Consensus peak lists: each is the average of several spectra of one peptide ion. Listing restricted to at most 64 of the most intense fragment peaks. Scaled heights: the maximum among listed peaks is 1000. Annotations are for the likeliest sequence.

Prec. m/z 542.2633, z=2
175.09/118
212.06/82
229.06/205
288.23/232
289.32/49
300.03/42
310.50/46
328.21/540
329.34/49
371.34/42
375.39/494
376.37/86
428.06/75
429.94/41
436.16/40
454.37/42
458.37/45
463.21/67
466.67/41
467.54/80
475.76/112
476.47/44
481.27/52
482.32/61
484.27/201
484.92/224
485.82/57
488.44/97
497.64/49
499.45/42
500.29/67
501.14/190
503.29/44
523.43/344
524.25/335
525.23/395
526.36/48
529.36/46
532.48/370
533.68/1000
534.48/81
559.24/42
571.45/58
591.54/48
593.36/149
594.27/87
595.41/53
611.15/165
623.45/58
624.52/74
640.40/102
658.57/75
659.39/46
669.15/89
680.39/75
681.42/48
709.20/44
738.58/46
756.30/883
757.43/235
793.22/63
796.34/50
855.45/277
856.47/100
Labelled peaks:
* 175.09 = y1
* 288.23 = y2
* 375.39 = y3
* 488.44 = y4
* 669.15 = y5
* 756.30 = y6
* 855.45 = y7
* 229.06 = b2
* 328.21 = b3
* 709.20 = b6
* 796.34 = b7
* 571.45 = y5-H3PO4
* 658.57 = y6-H3PO4
* 212.06 = b2-NH3
* 611.15 = b6-H3PO4
* 533.68 = parent-H2O 2+
* 376.37 = y3 13C
* 856.47 = y7 13C
Call: NNVST[Phospho]LSLR (65%); else NNVS[Phospho]TLSLR (30%)
Same sequence; the site is what is uncertain.

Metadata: Source species: Plasmodium falciparum. These are CID spectra. MS2 resolution: low (0.5 m/z tolerance).